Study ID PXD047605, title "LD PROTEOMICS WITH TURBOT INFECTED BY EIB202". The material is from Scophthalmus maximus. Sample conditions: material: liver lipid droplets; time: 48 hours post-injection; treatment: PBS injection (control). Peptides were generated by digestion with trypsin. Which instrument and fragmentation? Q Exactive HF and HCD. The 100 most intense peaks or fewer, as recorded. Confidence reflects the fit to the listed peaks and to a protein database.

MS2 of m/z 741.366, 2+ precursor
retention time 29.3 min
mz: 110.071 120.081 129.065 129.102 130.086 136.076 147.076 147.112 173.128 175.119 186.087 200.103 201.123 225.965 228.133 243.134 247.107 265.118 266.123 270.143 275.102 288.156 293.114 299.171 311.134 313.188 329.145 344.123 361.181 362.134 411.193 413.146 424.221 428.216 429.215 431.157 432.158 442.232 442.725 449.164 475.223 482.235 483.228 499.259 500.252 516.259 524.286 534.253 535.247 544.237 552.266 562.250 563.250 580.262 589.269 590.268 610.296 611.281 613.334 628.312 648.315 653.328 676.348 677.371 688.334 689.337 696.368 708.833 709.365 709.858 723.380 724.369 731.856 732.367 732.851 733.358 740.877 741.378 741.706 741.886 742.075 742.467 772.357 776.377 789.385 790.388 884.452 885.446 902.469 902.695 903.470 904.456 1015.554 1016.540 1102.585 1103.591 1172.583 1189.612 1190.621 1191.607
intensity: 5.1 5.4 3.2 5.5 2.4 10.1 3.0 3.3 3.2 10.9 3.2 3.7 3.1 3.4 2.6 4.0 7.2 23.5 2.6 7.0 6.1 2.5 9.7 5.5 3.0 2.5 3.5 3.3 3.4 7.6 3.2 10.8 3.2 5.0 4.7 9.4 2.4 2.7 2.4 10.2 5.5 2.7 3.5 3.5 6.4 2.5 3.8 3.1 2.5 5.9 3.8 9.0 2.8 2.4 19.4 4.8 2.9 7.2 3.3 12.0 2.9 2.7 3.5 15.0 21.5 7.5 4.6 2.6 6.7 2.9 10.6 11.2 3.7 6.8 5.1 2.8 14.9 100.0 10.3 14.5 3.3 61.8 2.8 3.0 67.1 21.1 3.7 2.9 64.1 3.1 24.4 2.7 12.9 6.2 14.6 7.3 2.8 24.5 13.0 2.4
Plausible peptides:
1. EYSSLLTVNNGER: secure, 99%
Calculated mass: 1480.7158 Da
Cleavages seen: 10 of 12
Residues the ladder does not order: E1-Y2, G11-E12
Annotation: 136.076: immonium Y, 173.128: int(SL-CO), 175.119: y1+, 201.123: int(SL), 265.118: a2+, 266.123: a2+ iso1, 270.143: int(SSL-H2O), 275.102: b2-H2O+, 288.156: int(SSL), 293.114: b2+, 361.181: y3+, 362.134: b3-H2O+, 449.164: b4-H2O+, 475.223: y4+, 552.266: a5+, 562.250: b5-H2O+, 563.250: b5-H2O+ iso1, 580.262: b5+, 589.269: y5+, 590.268: y5+ iso1, 688.334: y6+, 689.337: y6+ iso1, 732.367: parent-H2O++, 732.851: parent-NH3++, 733.358: parent-NH3++ iso1, 772.357: y7-NH3+, 776.377: b7-H2O+, 789.385: y7+, 790.388: y7+ iso1, 884.452: y8-H2O+, 902.469: y8+, 903.470: y8+ iso1, 1015.554: y9+, 1102.585: y10+, 1103.591: y10+ iso1, 1172.583: y11-NH3+, 1189.612: y11+, 1190.621: y11+ iso1